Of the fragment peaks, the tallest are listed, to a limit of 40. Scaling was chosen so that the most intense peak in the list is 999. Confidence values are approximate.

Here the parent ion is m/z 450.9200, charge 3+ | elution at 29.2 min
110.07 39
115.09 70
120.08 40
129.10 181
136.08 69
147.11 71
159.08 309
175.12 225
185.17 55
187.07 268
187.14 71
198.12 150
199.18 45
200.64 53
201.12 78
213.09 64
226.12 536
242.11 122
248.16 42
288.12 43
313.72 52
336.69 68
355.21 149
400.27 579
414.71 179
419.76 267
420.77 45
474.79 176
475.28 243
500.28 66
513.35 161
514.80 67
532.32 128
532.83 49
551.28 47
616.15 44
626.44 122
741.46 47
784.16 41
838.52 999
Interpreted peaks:
a2: 159.08
y1: 175.12
b2: 187.07
internal-PQ-CO: 198.12
y3^2: 200.64
internal-PD: 213.09
internal-PQ: 226.12
b3: 288.12
y5^2: 313.72
y9^3: 355.21
y3: 400.27
y7^2: 419.76
y8-H2O^2: 474.79
y8-NH3^2: 475.28
y4: 513.35
y9^2: 532.32
internal-PQPDI: 551.28
y5: 626.44
y6: 741.46
y7: 838.52
Suggested sequence: DATPQPDILPKR, probability 0.90
PTMs: none; Molecular formula: C59H99N17O19; Theoretical neutral mass: 1349.7303 Da; Error: +5.8 ppm; Share of listed intensity explained: 76%; Backbone bonds with an ion: 8 of 11; From protein: Zinc finger protein 114 (ZNF114, Q8NC26)

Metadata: The sample under study is from Homo sapiens. Proteolysis was carried out with trypsin. MS/MS fragmentation: HCD.